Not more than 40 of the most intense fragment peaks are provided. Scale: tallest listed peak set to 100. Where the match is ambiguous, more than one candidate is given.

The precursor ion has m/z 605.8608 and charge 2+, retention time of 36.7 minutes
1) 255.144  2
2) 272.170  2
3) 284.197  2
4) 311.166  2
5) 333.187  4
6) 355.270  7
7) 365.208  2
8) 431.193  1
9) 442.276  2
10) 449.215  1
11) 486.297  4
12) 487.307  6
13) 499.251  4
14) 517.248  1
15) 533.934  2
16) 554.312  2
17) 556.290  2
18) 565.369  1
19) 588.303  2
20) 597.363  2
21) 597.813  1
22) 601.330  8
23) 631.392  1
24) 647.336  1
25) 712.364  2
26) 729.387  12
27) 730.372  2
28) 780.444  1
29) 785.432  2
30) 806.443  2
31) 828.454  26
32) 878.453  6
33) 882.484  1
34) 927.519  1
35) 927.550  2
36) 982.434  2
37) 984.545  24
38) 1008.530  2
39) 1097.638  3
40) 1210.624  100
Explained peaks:
255.144: y2-17
272.170: y2
284.197: b3
486.297: y4
601.330: y5
712.364: y6-17
729.387: y6
828.454: y7
927.519: y8
984.545: y9
1097.638: y10
Sequences that fit:
* LIGVVQDITPR (99%)
PTMs: none
Formula: C54H95N15O16
Monoisotopic mass: 1209.7081 Da
Explained intensity: 35%
Cleavages seen: 8 of 10
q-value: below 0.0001
Source protein: histidine kinase (CCNA_03675, A0A0H3CCT3)
Location: 259-269
Observed mass: 1209.707 Da
Order not shown by the fragments: I8-T9, P10-R11

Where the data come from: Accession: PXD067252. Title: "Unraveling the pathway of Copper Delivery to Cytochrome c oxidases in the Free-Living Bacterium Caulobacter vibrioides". Material from Caulobacter vibrioides NA1000 was analysed. Experimental condition: strain: NA1000; material: whole cells. Proteolysis was carried out with trypsin. Instrument for these spectra: timsTOF Pro.